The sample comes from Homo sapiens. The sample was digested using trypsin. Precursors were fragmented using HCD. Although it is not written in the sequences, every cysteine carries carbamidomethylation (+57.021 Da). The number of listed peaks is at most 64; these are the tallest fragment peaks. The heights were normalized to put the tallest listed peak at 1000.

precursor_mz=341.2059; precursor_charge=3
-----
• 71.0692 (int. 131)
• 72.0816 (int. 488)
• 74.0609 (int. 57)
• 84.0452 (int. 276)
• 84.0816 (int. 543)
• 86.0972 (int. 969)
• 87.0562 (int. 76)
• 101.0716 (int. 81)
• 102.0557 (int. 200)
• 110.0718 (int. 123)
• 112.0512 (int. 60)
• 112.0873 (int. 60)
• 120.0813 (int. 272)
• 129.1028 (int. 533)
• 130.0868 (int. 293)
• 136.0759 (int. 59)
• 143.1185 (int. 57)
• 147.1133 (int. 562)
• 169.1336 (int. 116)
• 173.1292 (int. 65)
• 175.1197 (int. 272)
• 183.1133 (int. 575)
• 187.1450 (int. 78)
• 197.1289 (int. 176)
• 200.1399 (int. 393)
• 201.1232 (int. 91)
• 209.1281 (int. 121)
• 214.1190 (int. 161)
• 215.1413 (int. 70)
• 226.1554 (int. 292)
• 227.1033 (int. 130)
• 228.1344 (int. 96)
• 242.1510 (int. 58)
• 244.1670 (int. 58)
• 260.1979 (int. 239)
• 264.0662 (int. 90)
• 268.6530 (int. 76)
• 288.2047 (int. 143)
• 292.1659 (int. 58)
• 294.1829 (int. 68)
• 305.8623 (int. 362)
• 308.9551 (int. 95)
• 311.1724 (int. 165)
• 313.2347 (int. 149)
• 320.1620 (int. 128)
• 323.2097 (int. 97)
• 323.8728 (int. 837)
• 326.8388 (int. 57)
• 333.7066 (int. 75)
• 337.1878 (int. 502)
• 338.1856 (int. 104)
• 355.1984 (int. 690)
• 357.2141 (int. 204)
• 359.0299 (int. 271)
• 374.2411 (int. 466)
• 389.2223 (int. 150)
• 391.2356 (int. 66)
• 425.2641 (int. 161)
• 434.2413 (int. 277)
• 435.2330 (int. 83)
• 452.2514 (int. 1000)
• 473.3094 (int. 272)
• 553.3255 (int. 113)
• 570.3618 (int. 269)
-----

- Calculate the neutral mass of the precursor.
  1020.596 Da, obtained as 3 × (m/z − 1.00728).

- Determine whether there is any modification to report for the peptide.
  None.

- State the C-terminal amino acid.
  Lysine (K).

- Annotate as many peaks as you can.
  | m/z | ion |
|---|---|
| 452.2514 | b4+ |
| 86.0972 | imm(L/I) |
| 355.1984 | b3+ |
| 147.1133 | y1+ |
| 84.0816 | imm(K-NH3) |
| 129.1028 | y1-H2O+ |
| 337.1878 | b3-H2O+ |
| 72.0816 | imm(V) |
| 374.2411 | y3+ |
| 200.1399 | internal NL-CO |
| 130.0868 | y1-NH3+ |
| 226.1554 | b2+ |
| 434.2413 | b4-H2O+ |
| 84.0452 | imm(E-H2O) |
| 473.3094 | y4+ |
| 570.3618 | y5+ |
| 260.1979 | y2+ |
| 357.2141 | y3-NH3+ |
| 102.0557 | imm(E) |
| 197.1289 | internal PV |
| 311.1724 | internal PVN |
| 214.1190 | internal VN |
| 227.1033 | internal PE |
| 209.1281 | b2-NH3+ |
| 169.1336 | internal PV-CO |
| 228.1344 | internal NL |
| 87.0562 | imm(N) |
| 294.1829 | internal PPV |
| 74.0609 | y1++ |

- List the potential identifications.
  KPEPPVNLK
Estimated confidence: 99%
Alternative assignments: none found

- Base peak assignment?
  m/z 452.2514: b4+, the first 4 residues (KPEP), charge 1+.